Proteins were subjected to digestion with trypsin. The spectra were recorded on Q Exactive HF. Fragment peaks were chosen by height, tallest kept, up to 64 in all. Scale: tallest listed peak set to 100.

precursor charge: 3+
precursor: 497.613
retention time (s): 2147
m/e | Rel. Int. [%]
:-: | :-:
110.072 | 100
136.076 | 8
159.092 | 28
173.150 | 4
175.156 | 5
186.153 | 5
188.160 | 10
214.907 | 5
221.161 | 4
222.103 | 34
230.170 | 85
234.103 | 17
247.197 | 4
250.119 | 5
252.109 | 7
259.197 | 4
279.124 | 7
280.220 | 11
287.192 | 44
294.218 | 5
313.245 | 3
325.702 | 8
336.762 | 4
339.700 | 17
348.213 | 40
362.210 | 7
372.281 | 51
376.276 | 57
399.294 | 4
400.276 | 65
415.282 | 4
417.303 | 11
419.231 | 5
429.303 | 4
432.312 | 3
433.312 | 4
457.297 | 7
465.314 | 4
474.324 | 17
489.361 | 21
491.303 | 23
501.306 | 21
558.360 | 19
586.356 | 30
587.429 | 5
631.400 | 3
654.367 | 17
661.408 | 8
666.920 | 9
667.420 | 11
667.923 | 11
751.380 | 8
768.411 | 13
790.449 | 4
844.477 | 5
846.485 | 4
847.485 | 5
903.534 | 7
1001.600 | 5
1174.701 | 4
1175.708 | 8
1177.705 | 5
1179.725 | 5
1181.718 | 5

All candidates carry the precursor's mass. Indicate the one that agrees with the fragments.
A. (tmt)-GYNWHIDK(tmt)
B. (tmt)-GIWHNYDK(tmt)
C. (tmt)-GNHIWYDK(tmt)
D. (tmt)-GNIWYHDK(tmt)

The peptide is (tmt)-GIWHNYDK(tmt) (B).

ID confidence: 0.99
Fragment matches:
376.276  y1
491.303  y2
654.367  y3
768.411  y4
287.192  b1
400.276  b2
586.356  b3
362.210  b4++
419.231  b5++
751.380  y4-NH3
259.197  a1
372.281  a2
558.360  a3
252.109  int. HN
110.072  H immonium
136.076  Y immonium
159.092  W immonium
230.170  cleaved tag
Apparently also in the isolation window: (tmt)-K(tmt)LEGDLK(tmt) [z=3] - y2 489.361, y4 661.408, y5 790.449, y6 903.534, b5 1001.600